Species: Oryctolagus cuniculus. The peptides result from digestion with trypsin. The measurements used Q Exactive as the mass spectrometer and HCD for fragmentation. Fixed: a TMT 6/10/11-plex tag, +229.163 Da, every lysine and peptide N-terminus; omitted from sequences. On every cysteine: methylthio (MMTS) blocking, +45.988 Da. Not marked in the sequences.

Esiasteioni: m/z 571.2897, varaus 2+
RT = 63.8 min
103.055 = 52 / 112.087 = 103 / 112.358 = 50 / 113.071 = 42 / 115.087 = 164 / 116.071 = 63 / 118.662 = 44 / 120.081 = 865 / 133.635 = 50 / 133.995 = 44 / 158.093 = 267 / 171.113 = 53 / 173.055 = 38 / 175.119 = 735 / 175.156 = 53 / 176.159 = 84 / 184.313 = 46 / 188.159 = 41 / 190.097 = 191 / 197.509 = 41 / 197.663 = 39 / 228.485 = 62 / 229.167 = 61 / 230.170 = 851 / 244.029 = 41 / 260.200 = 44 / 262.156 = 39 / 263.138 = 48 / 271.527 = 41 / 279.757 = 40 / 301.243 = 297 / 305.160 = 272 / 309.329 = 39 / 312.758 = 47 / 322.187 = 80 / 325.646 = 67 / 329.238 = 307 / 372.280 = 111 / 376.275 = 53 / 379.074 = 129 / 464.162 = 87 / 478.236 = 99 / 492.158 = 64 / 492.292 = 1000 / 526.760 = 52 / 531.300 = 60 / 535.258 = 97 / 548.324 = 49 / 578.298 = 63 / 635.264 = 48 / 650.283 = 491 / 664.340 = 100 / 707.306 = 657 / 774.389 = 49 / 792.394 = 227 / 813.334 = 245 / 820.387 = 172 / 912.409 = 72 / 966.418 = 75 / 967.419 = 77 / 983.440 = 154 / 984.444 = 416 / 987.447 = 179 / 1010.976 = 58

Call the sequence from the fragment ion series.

Precursor (2+) at m/z 571.2897: neutral mass 1140.565 Da.

y ions, from the C-terminus, starting at water plus a proton (19.018):
y1 175.119: +156.101 = R
y2 322.187: +147.068 = F
y4 492.292: +170.105 = a mass that would fit A + V, or G + L/I
y6 664.340: +172.048 = a mass that would fit D + G
y7 813.334: +148.994 = C(+45.99)
Gap from the last y ion to MH+: 328.24 = V with the terminal +229.16

Take a proton (1.007) as the start and read the b series from the N-terminus:
b1 329.238: +328.231 = V with the terminal +229.16
b2 478.236: +148.998 = C(+45.99)
b3 535.258: +57.022 = G
b4 650.283: +115.025 = D
b5 707.306: +57.023 = G
b6 820.387: +113.081 = L/I
(MH+ - H2O) less the final b ion: 303.17 = a mass that would fit F + R

The sequence assigned to this spectrum is VCGDGIFR, and its computed mass is 1140.562 Da. Caveat: nothing in these steps tells L from I.

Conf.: very strong, 99%
Fragment ions: 112.09: R-NH3 immonium, 120.08: F immonium, 158.09: y1-NH3, 171.11: int GI, 173.06: int GD, 175.12: y1, 230.17: intact tag, 301.24: a1, 305.16: y2-NH3, 322.19: y2, 329.24: b1, 379.07: int CGDG, 478.24: b2, 492.29: y4, 535.26: b3, 650.28: b4, 664.34: y6, 707.31: b5, 792.39: a6, 813.33: y7, 820.39: b6